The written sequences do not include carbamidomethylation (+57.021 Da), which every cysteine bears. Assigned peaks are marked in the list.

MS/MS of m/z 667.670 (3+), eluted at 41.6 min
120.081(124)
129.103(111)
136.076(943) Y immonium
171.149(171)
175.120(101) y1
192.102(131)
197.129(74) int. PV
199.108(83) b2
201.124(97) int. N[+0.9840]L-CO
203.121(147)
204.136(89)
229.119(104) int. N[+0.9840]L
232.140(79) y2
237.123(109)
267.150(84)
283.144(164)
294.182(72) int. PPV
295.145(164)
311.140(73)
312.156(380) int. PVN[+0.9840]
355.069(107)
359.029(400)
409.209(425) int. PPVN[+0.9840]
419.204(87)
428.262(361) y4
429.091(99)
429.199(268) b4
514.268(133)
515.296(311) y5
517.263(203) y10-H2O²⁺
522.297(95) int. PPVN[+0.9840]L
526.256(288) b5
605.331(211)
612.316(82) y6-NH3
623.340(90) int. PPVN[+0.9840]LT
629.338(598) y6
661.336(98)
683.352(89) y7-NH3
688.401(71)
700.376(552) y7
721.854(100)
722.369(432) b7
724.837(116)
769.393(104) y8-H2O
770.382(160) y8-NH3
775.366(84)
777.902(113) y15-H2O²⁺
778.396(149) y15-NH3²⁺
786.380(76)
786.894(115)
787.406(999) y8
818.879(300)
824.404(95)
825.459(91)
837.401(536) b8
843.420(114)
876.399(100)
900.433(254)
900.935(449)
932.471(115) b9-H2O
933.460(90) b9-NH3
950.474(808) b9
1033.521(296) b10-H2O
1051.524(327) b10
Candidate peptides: {"PTTEPPVN[+0.9840]LTYSANSPVGR": "very high"}
Formula: C87H137N23O31
Theoretical neutral mass: 1999.9851 Da
Matched intensity: 68%
Bond coverage: 14 of 18
From protein: Pancreatic adenocarcinoma up-regulated factor (ZG16B, Q96DA0)
Residues: 154-172

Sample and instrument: The sample was taken from Homo sapiens. Fragmentation by HCD.